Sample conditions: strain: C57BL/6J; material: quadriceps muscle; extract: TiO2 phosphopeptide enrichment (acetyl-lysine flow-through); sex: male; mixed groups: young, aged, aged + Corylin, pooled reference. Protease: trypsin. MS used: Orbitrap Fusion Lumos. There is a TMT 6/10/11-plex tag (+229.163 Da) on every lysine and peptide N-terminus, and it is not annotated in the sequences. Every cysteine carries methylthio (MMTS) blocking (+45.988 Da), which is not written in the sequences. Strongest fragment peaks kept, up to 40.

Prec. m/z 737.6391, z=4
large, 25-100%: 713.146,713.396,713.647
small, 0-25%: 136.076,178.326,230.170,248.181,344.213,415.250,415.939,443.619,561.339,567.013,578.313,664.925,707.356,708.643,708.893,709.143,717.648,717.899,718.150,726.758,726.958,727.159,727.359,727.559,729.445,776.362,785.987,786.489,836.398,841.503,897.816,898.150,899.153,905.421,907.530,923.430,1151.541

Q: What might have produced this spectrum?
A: NAYEESLDQLET(ph)LKRENK - 0.99

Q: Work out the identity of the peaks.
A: 415.939 (y6+++), 344.213 (b1), 415.250 (b2), 578.313 (b3), 707.356 (b4), 836.398 (b5), 923.430 (b6), 1151.541 (b8), 664.925 (y7-H3PO4++), 729.445 (y8-H3PO4++), 785.987 (y9-H3PO4++), 907.530 (y11-H3PO4++), 905.421 (b6-H2O), 713.146 (precursor-H3PO4++++), 136.076 (immonium Y), 230.170 (whole tag), 713.396 (precursor-H3PO4++++ 13C), 713.647 (precursor-H3PO4++++ 13C2), 786.489 (y9-H3PO4++ 13C)

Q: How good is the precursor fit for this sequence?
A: Error in ppm: -1.2 (calculated m/z 737.6400).